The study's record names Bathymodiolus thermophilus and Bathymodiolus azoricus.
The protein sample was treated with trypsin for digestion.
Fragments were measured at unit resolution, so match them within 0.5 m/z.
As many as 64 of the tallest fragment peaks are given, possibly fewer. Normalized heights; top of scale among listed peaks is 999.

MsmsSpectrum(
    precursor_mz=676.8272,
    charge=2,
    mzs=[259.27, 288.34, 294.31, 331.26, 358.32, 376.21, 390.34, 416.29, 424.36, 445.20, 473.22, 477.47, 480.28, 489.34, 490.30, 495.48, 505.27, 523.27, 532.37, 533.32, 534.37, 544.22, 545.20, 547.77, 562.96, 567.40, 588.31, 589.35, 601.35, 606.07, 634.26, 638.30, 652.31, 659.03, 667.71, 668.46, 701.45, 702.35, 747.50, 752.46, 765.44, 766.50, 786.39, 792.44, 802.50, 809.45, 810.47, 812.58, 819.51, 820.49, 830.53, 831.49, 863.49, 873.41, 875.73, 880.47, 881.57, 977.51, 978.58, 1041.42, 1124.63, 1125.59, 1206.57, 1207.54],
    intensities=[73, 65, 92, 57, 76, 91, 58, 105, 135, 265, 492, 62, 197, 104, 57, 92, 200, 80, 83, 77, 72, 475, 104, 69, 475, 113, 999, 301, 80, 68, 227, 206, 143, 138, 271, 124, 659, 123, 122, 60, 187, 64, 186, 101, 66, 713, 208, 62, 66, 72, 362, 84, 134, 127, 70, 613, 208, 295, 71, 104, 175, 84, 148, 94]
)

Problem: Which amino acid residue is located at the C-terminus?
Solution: Lysine (K)

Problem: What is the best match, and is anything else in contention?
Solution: [-17.0265]-QFDVAGNASSVFK (near certain, 99%)

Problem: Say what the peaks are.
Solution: 259.27 [b2]; 294.31 [y2]; 376.21 [y3-NH3]; 445.20 [a4]; 473.22 [b4]; 480.28 [y4]; 544.22 [b5]; 545.20 [b5 13C]; 547.77 [y11++]; 567.40 [y5]; 601.35 [b6]; 638.30 [y6]; 667.71 [prec-H2O++]; 752.46 [y7]; 786.39 [b8]; 792.44 [y8-NH3]; 809.45 [y8]; 810.47 [y8 13C]; 863.49 [y9-NH3]; 873.41 [b9]; 880.47 [y9]; 881.57 [y9 13C]; 1041.42 [b11-H2O]; 1206.57 [b12]; 1207.54 [b12 13C]

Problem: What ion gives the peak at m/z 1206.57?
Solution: The peak at m/z 1206.57 is assigned to b12, which represents the first 12 residues (QFDVAGNASSVF), charge 1+.